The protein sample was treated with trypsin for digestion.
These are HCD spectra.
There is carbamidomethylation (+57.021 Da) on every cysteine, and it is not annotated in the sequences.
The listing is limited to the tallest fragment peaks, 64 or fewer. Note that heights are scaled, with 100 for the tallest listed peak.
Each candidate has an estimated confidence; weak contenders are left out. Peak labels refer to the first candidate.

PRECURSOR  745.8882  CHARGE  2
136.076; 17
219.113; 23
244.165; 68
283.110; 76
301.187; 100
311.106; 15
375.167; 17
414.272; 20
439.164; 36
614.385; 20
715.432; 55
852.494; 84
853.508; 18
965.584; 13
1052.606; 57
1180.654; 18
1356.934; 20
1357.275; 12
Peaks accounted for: immonium Y 136.076; y2 244.165; a2 283.110; y3 301.187; b2 311.106; b3-64 375.167; y4 414.272; b3 439.164; y6 614.385; y7 715.432; y8 852.494; y9 965.584; y10 1052.606; y11 1180.654
First choice: M(+15.99)YQSLHTTVIGPK (99%)
PTMs: oxidation on M1
Formula: C66H107N17O20S
Theoretical neutral mass: 1489.7599 Da
Bond coverage: 9 of 12
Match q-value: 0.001
Organism: Bacillus subtilis
Specificity: one end was not made by the enzyme